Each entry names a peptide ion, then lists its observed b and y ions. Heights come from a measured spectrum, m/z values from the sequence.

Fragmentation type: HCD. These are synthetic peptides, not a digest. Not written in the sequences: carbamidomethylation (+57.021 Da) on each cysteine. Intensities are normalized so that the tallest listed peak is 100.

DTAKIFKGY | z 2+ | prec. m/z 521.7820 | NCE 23
182.081	20	y1+
217.082	28	b2+
239.103	80	y2+
288.119	5	b3+
367.198	20	y3+
378.226	14	y6++
402.734	12	b7++
413.745	57	y7++
416.214	14	b4+
431.245	41	b8++
464.269	100	y8++
514.266	41	y4+
529.298	38	b5+
627.350	47	y5+
676.366	26	b6+
755.445	24	y6+
804.461	34	b7+
826.482	23	y7+
861.483	7	b8+

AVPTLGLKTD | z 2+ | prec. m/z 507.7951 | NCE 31
171.113	16	b2+
235.092	5	y2+
363.187	5	y3+
369.213	3	b4+
422.742	100	y8++
476.271	1	y4+
482.297	3	b5+
533.293	13	y5+
646.377	20	y6+
747.425	13	y7+
844.477	19	y8+

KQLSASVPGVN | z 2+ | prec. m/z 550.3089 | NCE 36
133.061	100	y1+
232.129	18	y2+
257.161	9	b2+
370.245	12	b3+
386.203	89	y4+
615.346	17	b6+
714.414	56	b7+
868.489	28	b9+

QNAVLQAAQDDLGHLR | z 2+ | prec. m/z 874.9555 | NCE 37
175.119	50	y1+
243.109	50	b2+
288.203	13	y2+
314.146	81	b3+
413.214	20	b4+
425.262	9	y3+
482.283	26	y4+
526.298	6	b5+
595.367	100	y5+
710.394	47	y6+
825.421	14	y7+
953.480	21	y8+
1024.517	55	y9+
1095.554	78	y10+
1223.613	45	y11+
1336.697	68	y12+
1435.765	18	y13+
1506.802	7	y14+